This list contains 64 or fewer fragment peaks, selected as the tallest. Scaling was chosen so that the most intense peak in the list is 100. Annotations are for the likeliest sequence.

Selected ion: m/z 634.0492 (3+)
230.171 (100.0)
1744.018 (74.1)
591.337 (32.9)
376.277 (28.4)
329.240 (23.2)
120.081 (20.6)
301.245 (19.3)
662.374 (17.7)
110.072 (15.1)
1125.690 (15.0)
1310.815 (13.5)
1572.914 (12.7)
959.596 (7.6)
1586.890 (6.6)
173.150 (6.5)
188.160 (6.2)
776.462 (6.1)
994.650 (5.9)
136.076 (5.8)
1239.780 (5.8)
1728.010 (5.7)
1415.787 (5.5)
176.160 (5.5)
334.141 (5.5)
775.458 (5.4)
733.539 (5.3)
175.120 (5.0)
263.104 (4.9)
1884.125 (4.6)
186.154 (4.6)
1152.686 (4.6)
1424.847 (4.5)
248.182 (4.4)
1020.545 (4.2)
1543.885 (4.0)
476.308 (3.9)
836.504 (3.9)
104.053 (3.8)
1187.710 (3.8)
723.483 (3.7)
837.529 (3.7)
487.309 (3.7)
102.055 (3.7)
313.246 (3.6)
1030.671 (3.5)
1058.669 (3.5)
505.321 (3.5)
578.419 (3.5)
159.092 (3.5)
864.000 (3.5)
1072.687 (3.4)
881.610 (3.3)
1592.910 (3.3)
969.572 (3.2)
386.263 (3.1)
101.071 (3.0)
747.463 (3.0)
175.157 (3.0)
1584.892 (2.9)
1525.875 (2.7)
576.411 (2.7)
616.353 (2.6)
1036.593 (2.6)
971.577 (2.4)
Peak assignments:
mz,ion
376.277,y_1
733.539,y_2
994.650,y_4
1125.690,y_5
1424.847,y_8
329.240,b_1
476.308,b_2
591.337,b_3
662.374,b_4
775.458,b_5
1020.545,b_7
301.245,a_1
747.463,a_5
334.141,internal FDA
104.053,imm M
120.081,imm F
230.171,tag ion
Peptide matches:
  [TMT6plex]-VFDAIMNFK[TMT6plex]K[TMT6plex] (0.99)
Modified residues: a TMT 6/10/11-plex tag on the N-terminus, a TMT 6/10/11-plex tag on K9 and a TMT 6/10/11-plex tag on K10
Elemental formula: C81[13C]12H149N16[15N]3O20S
Calculated mass: 1899.1261 Da
Error: -0.2 ppm
Share of listed intensity explained: 50%
Bonds covered: 9 of 9
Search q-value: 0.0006
Species: Homo sapiens
Measured neutral mass: 1899.126 Da

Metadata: The sample was prepared from Homo sapiens. Conditions of this sample: strain: iPSC line with NKX2-1 GFP and SFTPC tdTomato reporters; material: iPSC-derived alveolar epithelial type 2 cells; genotype: doxycycline-inducible KRAS G12D in AAVS1; extract: whole proteome; tmt mix: doxycycline vs vehicle. The proteins were cleaved with trypsin. Spectrometer: Q Exactive HF-X. Note that fragments of known charge are reported as if singly charged.